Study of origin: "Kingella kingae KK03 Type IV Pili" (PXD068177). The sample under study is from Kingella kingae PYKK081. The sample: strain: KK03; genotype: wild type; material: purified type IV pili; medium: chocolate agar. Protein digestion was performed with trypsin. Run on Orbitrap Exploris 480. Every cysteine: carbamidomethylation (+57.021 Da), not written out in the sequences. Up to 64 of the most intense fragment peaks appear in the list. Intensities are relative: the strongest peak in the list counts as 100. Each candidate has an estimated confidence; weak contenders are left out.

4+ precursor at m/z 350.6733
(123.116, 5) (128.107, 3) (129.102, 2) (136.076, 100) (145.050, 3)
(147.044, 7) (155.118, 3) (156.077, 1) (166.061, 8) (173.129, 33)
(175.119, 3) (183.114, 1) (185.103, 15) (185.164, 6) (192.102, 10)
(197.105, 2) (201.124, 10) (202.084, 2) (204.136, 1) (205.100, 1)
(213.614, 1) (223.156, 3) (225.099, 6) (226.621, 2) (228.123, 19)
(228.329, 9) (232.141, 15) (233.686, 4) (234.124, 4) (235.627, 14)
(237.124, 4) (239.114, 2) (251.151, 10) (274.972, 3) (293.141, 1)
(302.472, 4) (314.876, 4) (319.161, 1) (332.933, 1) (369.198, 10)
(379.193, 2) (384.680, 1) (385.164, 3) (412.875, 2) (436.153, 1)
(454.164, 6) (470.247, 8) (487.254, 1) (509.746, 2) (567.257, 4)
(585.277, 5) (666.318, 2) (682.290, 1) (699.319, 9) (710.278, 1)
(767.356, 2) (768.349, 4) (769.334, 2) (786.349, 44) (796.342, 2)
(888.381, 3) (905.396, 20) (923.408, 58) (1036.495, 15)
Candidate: YTVIHSNDTHGR
P(correct): 0.99
Calculated mass: 1398.6640 Da; Precursor mass error: +0.0 ppm; Intensity explained: 75%; Protein: Bifunctional UDP-sugar hydrolase/5'-nucleotidase periplasmic (ushA, A0AAX2J872); Position in protein: 29-40; Organism: Kingella kingae; Order not fixed by the main ion series: none
Matched peaks: 136.076 (Y immonium), 173.129 (internal TV-CO), 175.119 (y1), 183.114 (internal TV-H2O), 185.103 (y3++), 197.105 (internal HS-CO), 201.124 (internal TV), 202.084 (internal SN), 223.156 (internal IH-CO), 225.099 (internal HS), 226.621 (y4-H2O++), 232.141 (y2), 235.627 (y4++), 237.124 (a2), 239.114 (internal TH), 251.151 (internal IH), 293.141 (y5++), 369.198 (y3), 379.193 (y10+++), 385.164 (y7-NH3++), 412.875 (y11+++), 470.247 (y4), 509.746 (y9-H2O++), 585.277 (y5), 682.290 (y6-NH3), 699.319 (y6), 786.349 (y7), 905.396 (y8-H2O), 923.408 (y8), 1036.495 (y9)